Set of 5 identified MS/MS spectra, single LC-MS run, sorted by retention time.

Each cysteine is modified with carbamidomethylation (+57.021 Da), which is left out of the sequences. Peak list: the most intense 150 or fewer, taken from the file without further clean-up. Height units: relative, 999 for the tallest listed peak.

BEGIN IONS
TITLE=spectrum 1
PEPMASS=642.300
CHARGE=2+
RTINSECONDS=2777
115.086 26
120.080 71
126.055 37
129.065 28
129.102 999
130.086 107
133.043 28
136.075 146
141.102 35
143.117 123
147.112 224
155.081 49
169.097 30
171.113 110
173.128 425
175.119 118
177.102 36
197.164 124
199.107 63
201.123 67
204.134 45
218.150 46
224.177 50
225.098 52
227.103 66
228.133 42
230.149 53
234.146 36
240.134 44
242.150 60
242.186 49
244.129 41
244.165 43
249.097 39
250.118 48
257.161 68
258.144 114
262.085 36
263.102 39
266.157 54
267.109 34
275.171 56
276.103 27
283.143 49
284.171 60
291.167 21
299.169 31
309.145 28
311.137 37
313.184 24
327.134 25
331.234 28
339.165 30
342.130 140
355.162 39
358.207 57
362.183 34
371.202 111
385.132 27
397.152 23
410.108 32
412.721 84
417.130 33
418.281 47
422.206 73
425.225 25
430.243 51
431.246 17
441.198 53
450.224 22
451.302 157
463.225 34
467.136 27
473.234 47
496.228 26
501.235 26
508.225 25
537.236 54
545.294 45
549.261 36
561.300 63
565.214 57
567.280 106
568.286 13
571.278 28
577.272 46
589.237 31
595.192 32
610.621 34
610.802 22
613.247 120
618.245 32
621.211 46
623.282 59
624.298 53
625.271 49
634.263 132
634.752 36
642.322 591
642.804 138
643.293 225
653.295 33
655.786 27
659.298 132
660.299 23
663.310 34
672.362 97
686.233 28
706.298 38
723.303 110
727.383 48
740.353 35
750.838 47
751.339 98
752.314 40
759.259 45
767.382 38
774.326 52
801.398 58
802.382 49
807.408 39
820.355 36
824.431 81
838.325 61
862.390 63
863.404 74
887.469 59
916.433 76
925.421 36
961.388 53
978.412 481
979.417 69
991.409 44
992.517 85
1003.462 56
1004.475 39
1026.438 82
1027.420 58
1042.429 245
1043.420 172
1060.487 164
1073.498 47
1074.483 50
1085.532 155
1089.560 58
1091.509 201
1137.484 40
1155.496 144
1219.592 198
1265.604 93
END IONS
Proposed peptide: KIGFDGEDM[Oxidation]QK
Conf.: 0.99
Lower-ranked matches: none
Mods: oxidation on M9; Matched intensity: 28%; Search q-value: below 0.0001; Measured neutral mass: 1282.585 Da
Peaks accounted for: 120.080 immonium F; 129.102 y1-H2O; 130.086 y1-NH3; 147.112 y1; 224.177 b2-H2O; 242.186 b2; 257.161 y2-H2O; 258.144 y2-NH3; 275.171 y2; 358.207 y3-CH4SO; 422.206 y3; 473.234 y4-CH4SO; 537.236 y4; 561.300 b5; 659.298 y6-CH4SO; 660.299 y6-CH4SO isotope; 723.303 y6; 774.326 y7-CH4SO; 838.325 y7; 862.390 b8; 978.412 y9-CH4SO; 979.417 y9-CH4SO isotope; 991.409 b9-H2O; 1137.484 b10; 1155.496 y10

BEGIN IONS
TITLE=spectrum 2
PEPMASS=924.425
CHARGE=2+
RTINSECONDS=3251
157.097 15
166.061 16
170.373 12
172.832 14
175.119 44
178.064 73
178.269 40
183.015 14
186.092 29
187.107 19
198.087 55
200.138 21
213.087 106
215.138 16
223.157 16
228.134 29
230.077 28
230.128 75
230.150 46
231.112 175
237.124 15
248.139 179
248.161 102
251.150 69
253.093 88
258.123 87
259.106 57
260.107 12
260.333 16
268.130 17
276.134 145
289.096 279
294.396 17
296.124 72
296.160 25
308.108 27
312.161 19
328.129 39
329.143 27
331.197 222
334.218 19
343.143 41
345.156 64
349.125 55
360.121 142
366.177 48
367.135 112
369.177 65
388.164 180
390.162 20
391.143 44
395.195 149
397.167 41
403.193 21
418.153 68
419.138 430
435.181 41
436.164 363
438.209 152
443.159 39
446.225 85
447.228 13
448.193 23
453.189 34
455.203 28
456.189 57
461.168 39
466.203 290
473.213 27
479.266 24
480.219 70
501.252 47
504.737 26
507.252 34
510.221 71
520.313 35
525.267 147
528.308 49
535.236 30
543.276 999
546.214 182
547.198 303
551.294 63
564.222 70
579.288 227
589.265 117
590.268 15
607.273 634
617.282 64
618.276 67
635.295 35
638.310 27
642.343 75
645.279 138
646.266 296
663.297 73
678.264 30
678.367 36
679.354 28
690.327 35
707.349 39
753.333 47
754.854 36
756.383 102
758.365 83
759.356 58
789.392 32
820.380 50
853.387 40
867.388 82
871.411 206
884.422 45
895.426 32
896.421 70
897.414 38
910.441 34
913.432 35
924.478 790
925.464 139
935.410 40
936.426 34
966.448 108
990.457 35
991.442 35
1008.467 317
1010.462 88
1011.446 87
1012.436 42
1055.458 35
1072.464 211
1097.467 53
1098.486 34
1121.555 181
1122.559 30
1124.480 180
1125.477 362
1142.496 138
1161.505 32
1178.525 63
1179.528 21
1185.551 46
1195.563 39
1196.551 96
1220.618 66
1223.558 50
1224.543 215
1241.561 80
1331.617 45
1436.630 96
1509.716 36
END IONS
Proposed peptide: QFCQVIHDNVPDM[Oxidation]TK
Conf.: 0.99
Lower-ranked matches: none
Mods: oxidation on M13; Matched intensity: 65%; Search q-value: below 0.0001; Measured neutral mass: 1846.835 Da
Peaks accounted for: 200.138 internal-QV-CO; 213.087 internal-PD; 223.157 internal-IH-CO; 228.134 internal-QV; 230.077 internal-DN; 230.150 y2-H2O; 248.139 a2; 248.161 y2; 251.150 internal-IH; 253.093 internal-HD; 258.123 b2-H2O; 259.106 b2-NH3; 260.107 b2-NH3 isotope; 276.134 b2; 289.096 internal-CQ; 308.108 internal-FC; 329.143 internal-DNV; 331.197 y3-CH4SO; 360.121 internal-PDM[Oxidation]; 366.177 internal-IHD; 367.135 internal-HDN; 388.164 internal-CQV; 395.195 y3; 418.153 b3-H2O; 419.138 b3-NH3; 436.164 b3; 446.225 y4-CH4SO; 447.228 y4-CH4SO isotope; 461.168 internal-PDM[Oxidation]T; 466.203 internal-HDNV; 480.219 internal-IHDN; 510.221 y4; 543.276 y5-CH4SO; 546.214 b4-H2O; 547.198 b4-NH3; 564.222 b4; 589.265 y5-H2O; 590.268 y5-H2O isotope; 607.273 y5; 635.295 a5; 642.343 y6-CH4SO; 645.279 b5-H2O; 646.266 b5-NH3; 663.297 b5; 756.383 y7-CH4SO; 758.365 b6-H2O; 820.380 y7; 871.411 y8-CH4SO; 895.426 b7-H2O; 913.432 b7; 935.410 y8; 1008.467 y9-CH4SO; 1072.464 y9; 1121.555 y10-CH4SO; 1122.559 y10-CH4SO isotope; 1124.480 b9-H2O; 1125.477 b9-NH3; 1142.496 b9; 1185.551 y10; 1220.618 y11-CH4SO; 1223.558 b10-H2O; 1224.543 b10-NH3; 1241.561 b10; 1436.630 b12-NH3

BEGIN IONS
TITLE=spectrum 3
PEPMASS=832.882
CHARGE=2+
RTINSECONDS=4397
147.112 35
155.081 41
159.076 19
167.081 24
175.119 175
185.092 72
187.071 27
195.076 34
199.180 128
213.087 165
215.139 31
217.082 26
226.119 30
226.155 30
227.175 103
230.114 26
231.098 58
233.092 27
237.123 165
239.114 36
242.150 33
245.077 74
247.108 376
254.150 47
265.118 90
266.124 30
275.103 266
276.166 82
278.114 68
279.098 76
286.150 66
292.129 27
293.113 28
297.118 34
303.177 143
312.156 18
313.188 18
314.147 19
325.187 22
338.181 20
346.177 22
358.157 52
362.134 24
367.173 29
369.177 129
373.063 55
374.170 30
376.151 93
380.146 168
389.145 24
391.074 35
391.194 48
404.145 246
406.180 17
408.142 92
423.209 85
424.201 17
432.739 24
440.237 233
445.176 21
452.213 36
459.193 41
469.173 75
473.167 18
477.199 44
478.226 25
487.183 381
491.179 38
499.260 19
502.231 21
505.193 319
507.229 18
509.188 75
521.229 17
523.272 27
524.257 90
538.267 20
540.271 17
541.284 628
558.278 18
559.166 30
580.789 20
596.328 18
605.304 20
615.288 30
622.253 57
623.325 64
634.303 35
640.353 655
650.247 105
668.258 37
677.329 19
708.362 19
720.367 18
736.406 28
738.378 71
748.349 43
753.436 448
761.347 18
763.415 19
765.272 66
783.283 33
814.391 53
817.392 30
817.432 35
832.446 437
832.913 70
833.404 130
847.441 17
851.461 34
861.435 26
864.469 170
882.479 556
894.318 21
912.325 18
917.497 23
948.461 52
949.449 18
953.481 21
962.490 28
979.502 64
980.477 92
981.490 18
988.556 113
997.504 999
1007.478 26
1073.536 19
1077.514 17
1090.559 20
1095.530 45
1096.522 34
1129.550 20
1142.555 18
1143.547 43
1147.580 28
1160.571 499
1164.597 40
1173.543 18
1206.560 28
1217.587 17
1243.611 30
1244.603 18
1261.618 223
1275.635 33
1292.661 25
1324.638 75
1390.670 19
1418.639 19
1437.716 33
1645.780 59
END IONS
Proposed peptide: [Gln->pyro-Glu]-QYETYDEIVTHQR
Conf.: 0.99
Lower-ranked matches: none
Mods: cyclisation to pyroglutamate on the N-terminus; Matched intensity: 69%; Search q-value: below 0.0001; Measured neutral mass: 1663.749 Da
Peaks accounted for: 175.119 y1; 213.087 internal-ET-H2O; 217.082 internal-DE-CO; 231.098 internal-ET; 237.123 internal-TY-CO; 239.114 internal-TH; 245.077 internal-DE; 247.108 a2; 265.118 internal-TY; 266.124 internal-HQ; 275.103 b2; 279.098 internal-YD; 286.150 y2-NH3; 293.113 internal-YE; 303.177 y2; 338.181 internal-VTH; 362.134 internal-TYD-H2O; 367.173 internal-THQ; 376.151 a3; 380.146 internal-TYD; 404.145 b3; 408.142 internal-YDE; 423.209 y3-NH3; 432.739 y7-H2O^2; 440.237 y3; 477.199 a4; 487.183 b4-H2O; 499.260 y8^2; 505.193 b4; 509.188 internal-ETYD; 523.272 y4-H2O; 524.257 y4-NH3; 541.284 y4; 580.789 y9^2; 623.325 y5-NH3; 640.353 y5; 650.247 b5-H2O; 668.258 b5; 736.406 y6-NH3; 753.436 y6; 765.272 b6-H2O; 783.283 b6; 864.469 y7-H2O; 882.479 y7; 894.318 b7-H2O; 912.325 b7; 979.502 y8-H2O; 980.477 y8-NH3; 997.504 y8; 1142.555 y9-H2O; 1143.547 y9-NH3; 1160.571 y9; 1243.611 y10-H2O; 1261.618 y10; 1390.670 y11
Probably mixed in: LIITQFSLNKDDEK, charge 2, m/z 832.45; its peaks: 147.112 y1; 227.175 b2; 634.303 y5; 748.349 y6; 861.435 y7; 948.461 y8; 1095.530 y9; 1324.638 y11; 1437.716 y12

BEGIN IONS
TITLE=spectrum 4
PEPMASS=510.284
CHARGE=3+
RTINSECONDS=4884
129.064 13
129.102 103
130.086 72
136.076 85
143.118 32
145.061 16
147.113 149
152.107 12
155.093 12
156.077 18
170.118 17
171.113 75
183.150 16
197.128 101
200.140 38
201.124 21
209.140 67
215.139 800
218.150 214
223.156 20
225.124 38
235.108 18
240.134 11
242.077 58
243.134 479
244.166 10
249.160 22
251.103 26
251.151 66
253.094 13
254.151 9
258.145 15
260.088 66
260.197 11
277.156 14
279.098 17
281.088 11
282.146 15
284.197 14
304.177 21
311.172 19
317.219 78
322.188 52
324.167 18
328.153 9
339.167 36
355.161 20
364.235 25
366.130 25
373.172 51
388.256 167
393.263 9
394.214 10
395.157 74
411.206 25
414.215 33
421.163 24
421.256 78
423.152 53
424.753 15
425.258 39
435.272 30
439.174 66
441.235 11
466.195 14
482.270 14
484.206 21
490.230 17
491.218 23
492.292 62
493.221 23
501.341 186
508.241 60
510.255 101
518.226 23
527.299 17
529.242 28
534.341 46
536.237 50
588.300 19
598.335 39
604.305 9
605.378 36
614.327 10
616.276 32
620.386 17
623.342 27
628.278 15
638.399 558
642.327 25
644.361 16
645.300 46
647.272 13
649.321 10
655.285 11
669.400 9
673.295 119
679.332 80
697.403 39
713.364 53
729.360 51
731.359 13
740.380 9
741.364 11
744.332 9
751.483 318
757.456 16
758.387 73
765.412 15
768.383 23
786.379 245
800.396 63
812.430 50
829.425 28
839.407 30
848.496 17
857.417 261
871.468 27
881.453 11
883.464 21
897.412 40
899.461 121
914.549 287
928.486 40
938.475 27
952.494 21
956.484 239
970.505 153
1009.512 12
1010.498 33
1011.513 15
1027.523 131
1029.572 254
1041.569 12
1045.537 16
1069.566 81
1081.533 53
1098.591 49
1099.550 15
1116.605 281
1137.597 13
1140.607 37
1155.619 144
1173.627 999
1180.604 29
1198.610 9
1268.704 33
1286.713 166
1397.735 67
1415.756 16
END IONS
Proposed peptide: LEIGSDYLHLAVAK
Conf.: 0.99
Lower-ranked matches: none
Mods: none; Matched intensity: 63%; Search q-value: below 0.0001; Measured neutral mass: 1527.830 Da
Peaks accounted for: 129.102 y1-H2O; 130.086 y1-NH3; 136.076 immonium Y; 143.118 internal-IG-CO; 145.061 internal-GS; 147.113 y1; 171.113 internal-IG; 200.140 y2-H2O; 201.124 y2-NH3; 215.139 a2; 218.150 y2; 223.156 internal-LH-CO; 225.124 b2-H2O; 240.134 internal-IGS-H2O; 242.077 internal-GSD-H2O; 243.134 b2; 249.160 internal-YL-CO; 251.103 internal-DY-CO; 251.151 internal-LH; 258.145 internal-IGS; 260.088 internal-GSD; 277.156 internal-YL; 279.098 internal-DY; 284.197 internal-LAV; 317.219 y3; 322.188 internal-HLA; 364.235 internal-LHL; 366.130 internal-SDY; 373.172 internal-IGSD; 388.256 y4; 414.215 internal-YLH; 421.256 internal-HLAV; 423.152 internal-GSDY; 435.272 internal-LHLA; 501.341 y5; 527.299 internal-YLHL; 529.242 internal-DYLH; 638.399 y6; 751.483 y7; 914.549 y8; 1010.498 b9-H2O; 1029.572 y9; 1098.591 y10-H2O; 1116.605 y10; 1155.619 y11-H2O; 1173.627 y11; 1268.704 y12-H2O; 1286.713 y12; 1397.735 y13-H2O; 1415.756 y13

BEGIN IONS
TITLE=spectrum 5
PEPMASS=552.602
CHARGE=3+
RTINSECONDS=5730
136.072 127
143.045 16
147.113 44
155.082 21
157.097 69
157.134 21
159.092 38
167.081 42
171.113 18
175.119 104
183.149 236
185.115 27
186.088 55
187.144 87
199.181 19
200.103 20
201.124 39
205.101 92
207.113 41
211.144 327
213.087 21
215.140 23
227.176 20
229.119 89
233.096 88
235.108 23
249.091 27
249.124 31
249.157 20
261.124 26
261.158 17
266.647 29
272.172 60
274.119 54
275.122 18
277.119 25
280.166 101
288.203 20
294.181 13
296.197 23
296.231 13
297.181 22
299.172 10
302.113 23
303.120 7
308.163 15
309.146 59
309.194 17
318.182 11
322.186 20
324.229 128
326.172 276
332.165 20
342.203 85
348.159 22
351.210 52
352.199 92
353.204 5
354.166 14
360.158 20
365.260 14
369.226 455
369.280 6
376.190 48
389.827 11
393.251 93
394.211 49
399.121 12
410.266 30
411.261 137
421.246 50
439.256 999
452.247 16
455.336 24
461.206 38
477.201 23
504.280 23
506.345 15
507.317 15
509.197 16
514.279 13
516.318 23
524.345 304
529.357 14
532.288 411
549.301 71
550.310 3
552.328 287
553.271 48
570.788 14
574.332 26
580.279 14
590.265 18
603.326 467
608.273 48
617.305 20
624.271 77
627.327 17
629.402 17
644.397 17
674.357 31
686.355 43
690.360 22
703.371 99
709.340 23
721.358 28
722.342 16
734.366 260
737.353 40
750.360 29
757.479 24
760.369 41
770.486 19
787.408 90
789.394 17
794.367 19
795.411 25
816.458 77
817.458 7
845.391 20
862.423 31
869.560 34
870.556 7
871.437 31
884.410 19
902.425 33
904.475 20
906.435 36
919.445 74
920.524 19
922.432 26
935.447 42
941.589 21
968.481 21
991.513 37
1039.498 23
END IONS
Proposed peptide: TM[Oxidation]VEFLGQMAYPPR
Conf.: 0.99
Lower-ranked matches: none
Mods: oxidation on M2; Matched intensity: 28%; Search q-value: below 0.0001; Measured neutral mass: 1654.784 Da
Peaks accounted for: 175.119 y1; 185.115 y3^2; 249.091 b2; 266.647 y4^2; 272.172 y2; 299.172 internal-LGQ; 318.182 internal-FLG; 348.159 b3; 352.199 y3-NH3; 353.204 y3-NH3 isotope; 369.226 y3; 376.190 internal-VEF; 477.201 b4; 514.279 y4-H2O; 532.288 y4; 603.326 y5; 624.271 b5; 734.366 y6; 737.353 b6; 845.391 y7-NH3; 862.423 y7; 902.425 y8-NH3; 919.445 y8; 922.432 b8

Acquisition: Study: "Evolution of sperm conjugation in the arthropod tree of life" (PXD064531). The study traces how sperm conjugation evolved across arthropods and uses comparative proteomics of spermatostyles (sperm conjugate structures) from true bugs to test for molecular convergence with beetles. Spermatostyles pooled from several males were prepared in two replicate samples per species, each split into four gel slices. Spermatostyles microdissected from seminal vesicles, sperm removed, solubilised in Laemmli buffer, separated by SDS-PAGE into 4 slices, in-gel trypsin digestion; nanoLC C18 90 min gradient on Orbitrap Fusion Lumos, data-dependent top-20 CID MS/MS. Proteolysis: trypsin. The spectra were recorded on Orbitrap Fusion Lumos.